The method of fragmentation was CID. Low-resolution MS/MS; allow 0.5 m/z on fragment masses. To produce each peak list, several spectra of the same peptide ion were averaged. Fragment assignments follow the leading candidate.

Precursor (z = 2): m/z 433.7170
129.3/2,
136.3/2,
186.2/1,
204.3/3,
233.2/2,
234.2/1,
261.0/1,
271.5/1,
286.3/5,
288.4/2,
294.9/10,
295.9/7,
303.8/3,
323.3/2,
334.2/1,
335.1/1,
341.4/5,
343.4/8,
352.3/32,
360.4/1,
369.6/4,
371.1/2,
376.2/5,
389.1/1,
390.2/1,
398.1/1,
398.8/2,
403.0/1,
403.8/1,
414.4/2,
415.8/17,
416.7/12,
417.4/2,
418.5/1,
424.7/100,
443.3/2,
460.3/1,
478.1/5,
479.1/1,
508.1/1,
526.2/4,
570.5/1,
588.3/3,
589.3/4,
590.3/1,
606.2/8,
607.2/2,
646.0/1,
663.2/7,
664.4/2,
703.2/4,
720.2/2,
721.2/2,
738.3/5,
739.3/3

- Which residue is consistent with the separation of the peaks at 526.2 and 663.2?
  Gap: 137.0 | Match: histidine (H) | Residue mass: 137.1

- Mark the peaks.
  y5++ 303.8
y6++ 352.3
b3-H2O 371.1
prec-H2O++ 424.7
y4 478.1
y4 13C 479.1
b4 526.2
y5-H2O 588.3
y5-NH3 589.3
y5-NH3 13C 590.3
y5 606.2
y5 13C 607.2
b5 663.2
b6 720.2

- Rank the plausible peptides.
  YPQHHGK 99%

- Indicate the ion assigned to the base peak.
  m/z 424.7 represents prec-H2O++, namely the whole peptide after loss of water.